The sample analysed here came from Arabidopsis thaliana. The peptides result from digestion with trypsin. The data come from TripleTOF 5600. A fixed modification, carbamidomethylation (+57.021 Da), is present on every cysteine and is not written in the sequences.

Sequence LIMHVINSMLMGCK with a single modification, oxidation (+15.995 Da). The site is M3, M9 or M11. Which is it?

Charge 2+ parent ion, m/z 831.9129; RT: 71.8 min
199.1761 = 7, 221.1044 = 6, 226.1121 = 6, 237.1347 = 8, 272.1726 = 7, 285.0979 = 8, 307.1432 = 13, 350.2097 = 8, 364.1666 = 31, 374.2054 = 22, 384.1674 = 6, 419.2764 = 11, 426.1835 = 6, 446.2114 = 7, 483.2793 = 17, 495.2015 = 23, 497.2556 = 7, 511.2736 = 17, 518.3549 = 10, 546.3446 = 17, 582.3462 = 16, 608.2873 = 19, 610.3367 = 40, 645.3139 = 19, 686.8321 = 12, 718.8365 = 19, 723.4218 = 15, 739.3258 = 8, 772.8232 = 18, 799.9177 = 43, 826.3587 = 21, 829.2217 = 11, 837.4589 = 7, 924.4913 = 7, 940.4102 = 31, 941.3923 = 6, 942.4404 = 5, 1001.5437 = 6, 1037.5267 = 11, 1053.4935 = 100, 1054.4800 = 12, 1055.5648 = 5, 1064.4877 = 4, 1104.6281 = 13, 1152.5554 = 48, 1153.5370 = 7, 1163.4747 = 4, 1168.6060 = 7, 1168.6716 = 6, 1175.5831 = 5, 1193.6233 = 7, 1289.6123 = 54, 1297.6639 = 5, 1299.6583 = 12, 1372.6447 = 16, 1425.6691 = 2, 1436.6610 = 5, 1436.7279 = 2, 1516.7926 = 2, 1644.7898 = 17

M3 bears the modification, and the peptide is LIM[Oxidation]HVINSMLMGCK. When tested against y9 at 1053.4935, y10 at 1152.5554 and y11 at 1289.6123, the placement at M3 holds and the placement at M9 does not. The ions y9 at 1053.4935, y10 at 1152.5554 and y11 at 1289.6123 fit M3 and not M11.

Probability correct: 99%
Ion assignments: y2 at 307.1432 | y3 at 364.1666 | y4 at 495.2015 | y5 at 608.2873 | y6 at 739.3258 | y7 at 826.3587 | y8 at 940.4102 | y9 at 1053.4935 | y10 at 1152.5554 | y11 at 1289.6123 | y11++ at 645.3139 | y12 at 1436.6610 | y12++ at 718.8365 | b3 at 374.2054 | b4 at 511.2736 | b5 at 610.3367 | b6 at 723.4218 | b7 at 837.4589 | b8 at 924.4913 | b10 at 1168.6060 | b11 at 1299.6583 | y12-CH4SO at 1372.6447 | y12-CH4SO++ at 686.8321 | b9-H2O at 1037.5267 | b10-CH4SO at 1104.6281 | a5 at 582.3462 | precursor-CH4SO++ at 799.9177 | internal-HV at 237.1347 | internal-M[Oxidation]HV at 384.1674 | internal-IM[Oxidation]HV at 497.2556